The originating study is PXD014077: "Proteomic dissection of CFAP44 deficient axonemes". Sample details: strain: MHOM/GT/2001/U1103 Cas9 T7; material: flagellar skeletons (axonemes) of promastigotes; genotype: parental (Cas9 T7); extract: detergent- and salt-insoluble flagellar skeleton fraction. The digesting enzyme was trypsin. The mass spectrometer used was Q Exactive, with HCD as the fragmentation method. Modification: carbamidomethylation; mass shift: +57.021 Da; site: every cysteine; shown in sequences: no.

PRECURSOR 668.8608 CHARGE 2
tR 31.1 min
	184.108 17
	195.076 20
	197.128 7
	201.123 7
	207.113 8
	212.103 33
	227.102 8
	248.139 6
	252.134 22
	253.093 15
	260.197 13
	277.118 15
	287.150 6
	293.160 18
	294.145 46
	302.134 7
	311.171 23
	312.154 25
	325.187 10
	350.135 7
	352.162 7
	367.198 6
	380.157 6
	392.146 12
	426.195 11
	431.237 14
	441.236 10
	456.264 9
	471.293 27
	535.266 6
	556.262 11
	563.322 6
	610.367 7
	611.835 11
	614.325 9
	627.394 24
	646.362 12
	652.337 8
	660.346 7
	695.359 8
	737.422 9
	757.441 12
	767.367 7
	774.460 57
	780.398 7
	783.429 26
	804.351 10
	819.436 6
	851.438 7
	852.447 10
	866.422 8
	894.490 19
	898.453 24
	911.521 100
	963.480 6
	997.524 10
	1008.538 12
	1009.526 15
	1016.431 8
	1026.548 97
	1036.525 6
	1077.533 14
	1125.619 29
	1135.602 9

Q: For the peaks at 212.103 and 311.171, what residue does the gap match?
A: The distance between the peaks is 99.068, which fits the residue mass of valine (V), 99.068.

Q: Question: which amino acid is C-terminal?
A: Lysine (K)

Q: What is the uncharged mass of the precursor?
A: From (m/z − 1.00728) × 2 we get 1335.707 Da.

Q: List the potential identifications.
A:
  NPVDHFRPNLK, probability 0.99

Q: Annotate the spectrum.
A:
184.108,a2+
195.076,b2-NH3+
197.128,internal PV
212.103,b2+
253.093,internal DH
260.197,y2+
293.160,b3-H2O+
294.145,b3-NH3+
311.171,b3+
312.154,internal PVD
325.187,internal PNL
352.162,internal VDH
426.195,b4+
441.236,internal HFR
456.264,y7++
471.293,y4+
556.262,internal DHFR
610.367,y5-NH3+
611.835,y10++
627.394,y5+
660.346,p-NH3++
757.441,y6-NH3+
774.460,y6+
866.422,b7+
894.490,y7-NH3+
911.521,y7+
963.480,b8+
1008.538,y8-H2O+
1009.526,y8-NH3+
1026.548,y8+
1125.619,y9+

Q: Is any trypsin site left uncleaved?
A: Missed cleavages: none.